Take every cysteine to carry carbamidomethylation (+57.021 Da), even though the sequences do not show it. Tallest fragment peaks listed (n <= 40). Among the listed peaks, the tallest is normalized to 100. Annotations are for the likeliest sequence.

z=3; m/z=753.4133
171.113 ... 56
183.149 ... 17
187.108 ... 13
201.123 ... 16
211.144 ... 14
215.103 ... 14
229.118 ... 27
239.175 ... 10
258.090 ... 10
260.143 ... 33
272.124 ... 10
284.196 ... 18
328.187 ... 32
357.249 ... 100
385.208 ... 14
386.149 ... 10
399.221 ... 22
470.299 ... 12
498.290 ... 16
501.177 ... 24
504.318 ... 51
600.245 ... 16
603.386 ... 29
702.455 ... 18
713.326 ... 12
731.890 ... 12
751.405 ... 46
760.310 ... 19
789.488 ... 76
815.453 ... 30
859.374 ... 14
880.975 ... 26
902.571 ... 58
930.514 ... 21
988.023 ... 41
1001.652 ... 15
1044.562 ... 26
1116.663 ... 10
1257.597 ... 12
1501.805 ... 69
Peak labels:
mz,ion
357.249,y3
789.488,y7
1501.805,y13
902.571,y8
171.113,b2
504.318,y4
751.405,y13++
988.023,y17++
260.143,internal MK
328.187,internal LDV
815.453,y14++
603.386,y5
229.118,internal LD
1044.562,y18++
880.975,y15++
501.177,internal PCQD
399.221,b4
930.514,y16++
702.455,y6
284.196,b3
183.149,internal PI-CO
498.290,b5
600.245,internal PCQDV
201.123,internal LS
215.103,internal DV
211.144,internal PI
187.108,internal SV
1257.597,b11
713.326,internal PCQDVL
470.299,a5
258.090,internal PC
1116.663,y10
386.149,internal PCQ
Best match: GILDVMKPCQDVLSVVFPIK
Confidence: very high
Modified residues: only the fixed ones | Formula: C103H172N24O28S2 | Theoretical neutral mass: 2257.2214 Da | Matched intensity: 91% | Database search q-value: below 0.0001 | Protein: Glutamate dehydrogenase (NEMVEDRAFT_v1g243194, A7S6F3) | Protein's organism: Nematostella vectensis | Observed mass: 2257.218 Da | Order taken from the database: G1-I2, P8-Q10, P18-K20

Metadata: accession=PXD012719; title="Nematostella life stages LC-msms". The specimen is from Nematostella vectensis. For digestion, trypsin was used. Setup: Q Exactive, HCD.